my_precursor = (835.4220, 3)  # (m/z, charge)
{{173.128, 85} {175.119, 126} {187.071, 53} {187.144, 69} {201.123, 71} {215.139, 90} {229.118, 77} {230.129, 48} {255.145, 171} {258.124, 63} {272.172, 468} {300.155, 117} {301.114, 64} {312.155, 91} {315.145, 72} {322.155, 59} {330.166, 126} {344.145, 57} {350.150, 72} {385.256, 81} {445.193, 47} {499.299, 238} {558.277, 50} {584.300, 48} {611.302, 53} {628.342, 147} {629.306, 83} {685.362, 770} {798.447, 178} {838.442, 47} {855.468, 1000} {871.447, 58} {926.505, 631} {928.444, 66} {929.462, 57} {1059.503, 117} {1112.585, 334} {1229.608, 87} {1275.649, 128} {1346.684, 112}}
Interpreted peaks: 175.119 = y1+; 187.071 = internal-DA; 187.144 = a2+; 201.123 = internal-DL-CO; 215.139 = b2+; 229.118 = internal-DL; 230.129 = internal-WA-CO; 255.145 = y2-NH3+; 258.124 = internal-WA; 272.172 = y2+; 300.155 = internal-LDA; 301.114 = internal-GEN; 312.155 = b3-H2O+; 315.145 = internal-WAG; 322.155 = internal-YW-CO; 330.166 = b3+; 344.145 = internal-DLD; 350.150 = internal-YW; 385.256 = y3+; 445.193 = internal-TDLD; 499.299 = y4+; 558.277 = b5+; 611.302 = b6-H2O+; 628.342 = y5+; 685.362 = y6+; 798.447 = y7+; 838.442 = y8-NH3+; 855.468 = y8+; 871.447 = b8+; 926.505 = y9+; 929.462 = y17-H2O++; 1059.503 = b10+; 1112.585 = y10+; 1229.608 = b12+; 1275.649 = y11+; 1346.684 = y12+
Candidates: {"LTDLDALEGMVAYWAGLGENLPR": "confident"}
Molecular formula: C112H174N28O35S | Cleavages seen: 17 of 22 | Protein match: Argininosuccinate lyase (argHA, B6EM31) | Location: 471-493

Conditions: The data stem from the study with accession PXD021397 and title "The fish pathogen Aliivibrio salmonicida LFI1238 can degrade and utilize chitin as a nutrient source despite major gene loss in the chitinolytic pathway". The sample material stems from Aliivibrio salmonicida LFI1238. Conditions of this sample: strain: LFI1238; medium: minimal medium with 1% beta-chitin as sole carbon source; time: mid-exponential phase. Peptides were generated by digestion with trypsin. MS2 spectra: HCD, acquired on Q Exactive.